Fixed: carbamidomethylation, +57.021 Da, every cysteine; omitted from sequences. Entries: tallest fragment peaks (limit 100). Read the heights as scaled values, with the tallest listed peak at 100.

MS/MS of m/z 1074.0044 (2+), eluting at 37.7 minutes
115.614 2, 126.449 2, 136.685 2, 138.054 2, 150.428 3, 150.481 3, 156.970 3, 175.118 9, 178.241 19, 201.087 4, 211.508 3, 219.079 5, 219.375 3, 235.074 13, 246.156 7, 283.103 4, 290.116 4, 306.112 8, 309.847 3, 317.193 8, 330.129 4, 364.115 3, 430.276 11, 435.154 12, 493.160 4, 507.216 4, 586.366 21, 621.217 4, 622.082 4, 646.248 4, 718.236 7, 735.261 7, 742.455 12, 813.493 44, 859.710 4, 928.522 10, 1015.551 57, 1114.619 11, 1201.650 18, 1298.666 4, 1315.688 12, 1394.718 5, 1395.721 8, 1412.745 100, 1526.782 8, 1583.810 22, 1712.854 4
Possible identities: {"AM[Dioxidation]AEEGNPNSVSDAGVGVLAAR": "high, 90%"}
Elemental formula: C86H143N27O35S; Calculated monoisotopic mass: 2145.9961 Da; Mass error: -0.8 ppm; Share of listed intensity explained: 85%; Bond coverage: 18 of 21; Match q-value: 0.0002; Observed mass: 2145.994 Da; Order not shown by the fragments: A1-M2, G15-V16, G17-V18
Interpreted peaks: y1+ at 175.12, internal-AE at 201.09, b2+ at 235.07, y2+ at 246.16, b3+ at 306.11, y3+ at 317.19, internal-AEE at 330.13, internal-M[Dioxidation]AE at 364.12, y4+ at 430.28, b4+ at 435.15, internal-M[Dioxidation]AEE at 493.16, y6+ at 586.37, b6+ at 621.22, b7-NH3+ at 718.24, b7+ at 735.26, y8+ at 742.46, y9+ at 813.49, y10+ at 928.52, y11+ at 1015.55, y12+ at 1114.62, y13+ at 1201.65, y14-NH3+ at 1298.67, y14+ at 1315.69, y15-NH3+ at 1395.72, y15+ at 1412.75, y16+ at 1526.78, y17+ at 1583.81, y18+ at 1712.85

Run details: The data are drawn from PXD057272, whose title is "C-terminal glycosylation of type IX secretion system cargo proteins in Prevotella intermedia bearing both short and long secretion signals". organism=Prevotella intermedia ATCC 25611 = DSM 20706. Recorded for this sample: strain: ATCC 25611; medium: brain-heart infusion and tryptic soy broth with hemin, vitamin K and cysteine; time: 24 h growth. The sample was digested using trypsin. Fragmentation: HCD; instrument: Orbitrap Fusion Lumos.